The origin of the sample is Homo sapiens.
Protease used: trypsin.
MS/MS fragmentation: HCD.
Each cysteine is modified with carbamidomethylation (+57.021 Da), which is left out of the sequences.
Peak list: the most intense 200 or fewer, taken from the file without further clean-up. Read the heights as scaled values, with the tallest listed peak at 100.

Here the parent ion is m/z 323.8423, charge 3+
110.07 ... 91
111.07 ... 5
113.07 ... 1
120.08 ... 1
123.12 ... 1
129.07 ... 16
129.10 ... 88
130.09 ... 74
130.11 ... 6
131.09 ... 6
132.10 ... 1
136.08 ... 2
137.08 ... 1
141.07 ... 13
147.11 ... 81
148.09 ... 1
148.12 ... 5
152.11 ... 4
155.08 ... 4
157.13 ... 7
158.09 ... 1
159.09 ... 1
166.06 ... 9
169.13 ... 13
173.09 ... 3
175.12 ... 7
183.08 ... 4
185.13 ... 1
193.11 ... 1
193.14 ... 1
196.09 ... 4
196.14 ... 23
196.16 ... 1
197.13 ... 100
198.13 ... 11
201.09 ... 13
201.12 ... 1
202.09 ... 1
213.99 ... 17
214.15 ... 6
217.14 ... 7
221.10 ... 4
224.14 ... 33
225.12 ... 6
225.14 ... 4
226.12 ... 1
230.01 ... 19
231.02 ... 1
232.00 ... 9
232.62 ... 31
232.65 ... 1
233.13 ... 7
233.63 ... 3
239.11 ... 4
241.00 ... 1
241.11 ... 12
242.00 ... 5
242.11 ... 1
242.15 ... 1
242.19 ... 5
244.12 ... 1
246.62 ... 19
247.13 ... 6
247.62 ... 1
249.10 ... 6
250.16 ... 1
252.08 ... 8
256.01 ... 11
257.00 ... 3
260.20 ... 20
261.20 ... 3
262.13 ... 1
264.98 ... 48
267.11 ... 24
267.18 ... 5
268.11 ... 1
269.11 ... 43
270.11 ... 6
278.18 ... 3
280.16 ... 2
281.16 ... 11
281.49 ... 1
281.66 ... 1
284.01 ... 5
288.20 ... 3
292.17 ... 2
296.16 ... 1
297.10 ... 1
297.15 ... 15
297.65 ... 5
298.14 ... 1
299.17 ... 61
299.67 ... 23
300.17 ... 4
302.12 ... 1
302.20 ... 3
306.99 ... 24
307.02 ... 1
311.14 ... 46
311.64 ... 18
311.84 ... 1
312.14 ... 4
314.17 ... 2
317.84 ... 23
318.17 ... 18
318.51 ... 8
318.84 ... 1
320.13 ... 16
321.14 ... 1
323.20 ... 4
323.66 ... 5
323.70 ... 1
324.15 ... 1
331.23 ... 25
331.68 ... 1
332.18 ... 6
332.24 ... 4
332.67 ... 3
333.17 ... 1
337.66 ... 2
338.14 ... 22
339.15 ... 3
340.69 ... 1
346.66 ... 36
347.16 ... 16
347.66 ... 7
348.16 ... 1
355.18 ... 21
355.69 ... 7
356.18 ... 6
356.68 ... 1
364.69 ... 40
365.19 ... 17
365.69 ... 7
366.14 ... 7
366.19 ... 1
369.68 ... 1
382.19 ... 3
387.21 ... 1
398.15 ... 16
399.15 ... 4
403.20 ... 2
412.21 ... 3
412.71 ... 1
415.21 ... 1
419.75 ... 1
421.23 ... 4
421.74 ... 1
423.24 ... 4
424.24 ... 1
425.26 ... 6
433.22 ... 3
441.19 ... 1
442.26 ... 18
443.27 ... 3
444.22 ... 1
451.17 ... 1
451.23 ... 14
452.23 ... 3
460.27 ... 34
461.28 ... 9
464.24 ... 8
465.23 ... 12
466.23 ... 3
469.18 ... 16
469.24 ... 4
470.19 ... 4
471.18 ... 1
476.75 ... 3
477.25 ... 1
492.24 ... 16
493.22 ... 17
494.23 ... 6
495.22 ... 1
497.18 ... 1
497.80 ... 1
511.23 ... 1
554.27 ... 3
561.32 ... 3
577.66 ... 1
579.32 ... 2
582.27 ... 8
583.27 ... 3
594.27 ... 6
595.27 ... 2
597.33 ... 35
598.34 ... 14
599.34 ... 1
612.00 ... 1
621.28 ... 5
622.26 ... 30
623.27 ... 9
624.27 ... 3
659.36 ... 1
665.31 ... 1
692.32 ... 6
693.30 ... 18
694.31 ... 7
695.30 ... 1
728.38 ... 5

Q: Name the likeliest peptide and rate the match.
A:
1. QLMHEALK (prob. 0.99)

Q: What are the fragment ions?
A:
110.07  H immonium
129.10  y1-H2O
147.11  y1
130.09  y1-NH3
299.17  y5²⁺
311.14  b5-H2O²⁺
269.11  internal MH
364.69  y6²⁺
346.66  b6-H2O²⁺
597.33  y5
460.27  y4
224.14  b2-H2O
622.26  b5-NH3
331.23  y3
267.11  internal HE
299.67  y5²⁺ M+1
317.84  precursor-H2O³⁺
338.14  internal HEA
355.18  b3-H2O
260.20  y2
246.62  b4-H2O²⁺
442.26  y4-H2O
318.17  precursor-H2O³⁺ M+1
693.30  b6-NH3
311.64  b5-H2O²⁺ M+1
493.22  b4-NH3
365.19  y6²⁺ M+1
347.16  b6-H2O²⁺ M+1
492.24  b4-H2O
469.18  internal MHEA
320.13  internal HEA-H2O
398.15  internal MHE
451.23  internal HEAL
598.34  y5 M+1
201.09  internal EA
241.11  internal MH-CO
281.16  y7³⁺
623.27  b5-NH3 M+1
461.28  y4 M+1
318.51  precursor-H2O³⁺ M+2
157.13  internal AL-CO
347.66  b6-H2O²⁺ M+2
694.31  b6-NH3 M+1
365.69  y6²⁺ M+2
355.69  y6-H2O²⁺
249.10  internal HE-H2O
225.12  b2-NH3
356.18  b3-H2O M+1
692.32  b6-H2O
247.13  b4-H2O²⁺ M+1
494.23  b4-NH3 M+1
131.09  y1-NH3 M+1
214.15  a2
130.11  y1-H2O M+1
270.11  internal MH M+1
242.19  y2-H2O
728.38  y6
621.28  b5-H2O
111.07  H immonium M+1
148.12  y1 M+1
332.24  y3 M+1
470.19  internal MHEA M+1
225.14  b2-H2O M+1
399.15  internal MHE M+1
239.11  internal HE-CO
421.23  y7²⁺
300.17  y5²⁺ M+2
183.08  internal EA-H2O
261.20  y2 M+1
624.27  b5-NH3 M+2
443.27  y4-H2O M+1
452.23  internal HEAL M+1
412.21  b7²⁺
339.15  internal HEA M+1
382.19  internal LMH
173.09  internal EA-CO
403.20  b7-H2O²⁺
579.32  y5-H2O
314.17  internal EAL
296.16  internal EAL-H2O
242.15  b2
268.11  internal HE M+1
412.71  b7²⁺ M+1
321.14  internal HEA-H2O M+1
599.34  y5 M+2
185.13  internal AL
511.23  internal LMHE
226.12  b2-NH3 M+1
202.09  internal EA M+1
348.16  b6-H2O²⁺ M+3
242.11  internal MH-CO M+1
281.49  y7³⁺ M+1